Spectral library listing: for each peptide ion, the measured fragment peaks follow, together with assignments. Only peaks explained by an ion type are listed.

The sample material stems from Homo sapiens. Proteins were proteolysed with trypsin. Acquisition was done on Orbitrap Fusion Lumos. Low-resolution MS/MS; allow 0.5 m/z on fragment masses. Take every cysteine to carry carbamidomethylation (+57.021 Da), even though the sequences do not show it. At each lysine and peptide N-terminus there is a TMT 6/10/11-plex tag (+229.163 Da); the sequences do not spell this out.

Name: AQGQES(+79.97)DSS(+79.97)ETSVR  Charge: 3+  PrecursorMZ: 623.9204
175.18|5 (y1),274.19|11 (y2),301.28|6 (b1),361.21|61 (y3),362.13|6 (y3 isotope),372.31|39 (b5^2+),374.29|8 (y7-H3PO4^2+),423.15|14 (y7^2+)
429.32|29 (b2),462.26|60 (y4),464.34|70 (b7-H3PO4^2+),486.28|15 (b3),507.73|33 (b8-H3PO4^2+),513.27|53 (b7^2+),556.87|65 (b8^2+),614.25|100 (b4)
615.31|27 (b4 isotope),655.92|27 (b10-H3PO4^2+),706.47|21 (b11-H3PO4^2+),743.43|26 (b5),746.47|14 (b11-H2O^2+),755.42|49 (b11^2+),758.46|24 (y6),789.84|21 (b12-H2O^2+)
839.47|74 (b13-H2O^2+),845.44|15 (y7),1025.36|10 (b7),1112.39|6 (b8)
Estimated confidence: 0.98